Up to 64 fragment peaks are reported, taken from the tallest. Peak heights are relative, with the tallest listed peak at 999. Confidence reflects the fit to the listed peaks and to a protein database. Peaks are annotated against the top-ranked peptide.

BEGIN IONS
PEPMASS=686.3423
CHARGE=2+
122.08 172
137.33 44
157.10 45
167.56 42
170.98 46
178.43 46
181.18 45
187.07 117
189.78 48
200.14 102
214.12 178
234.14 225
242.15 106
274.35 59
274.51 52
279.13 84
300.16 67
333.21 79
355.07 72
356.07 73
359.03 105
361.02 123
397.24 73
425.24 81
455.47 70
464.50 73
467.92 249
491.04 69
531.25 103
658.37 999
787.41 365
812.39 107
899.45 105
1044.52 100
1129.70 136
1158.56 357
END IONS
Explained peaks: int GV = 157.10; int GE = 187.07; b3 = 214.12; y2 = 234.14; y3 = 333.21; int PDLV = 425.24; y6 = 658.37; y7 = 787.41; y9 = 1044.52; y11 = 1158.56
Best hit: GGVGGEQEPDLVSK, 90%
Modified residues: none
Monoisotopic mass: 1370.6678 Da
Precursor mass error: +1.7 ppm
Intensity explained: 53%
Residues whose order the peaks leave open: G1-V3, E6-Q7, P9-L11, S13-K14

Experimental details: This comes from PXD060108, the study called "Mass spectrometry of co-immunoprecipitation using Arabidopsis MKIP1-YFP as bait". The specimen is from Arabidopsis thaliana. Sample details: strain: Col-0; extract: anti-YFP co-immunoprecipitate. Protein cleavage by trypsin. Measurements were performed with Q Exactive as the instrument. These are deconvoluted peaks, so an ion of higher charge, the precursor included, can appear at its 1+ m/z.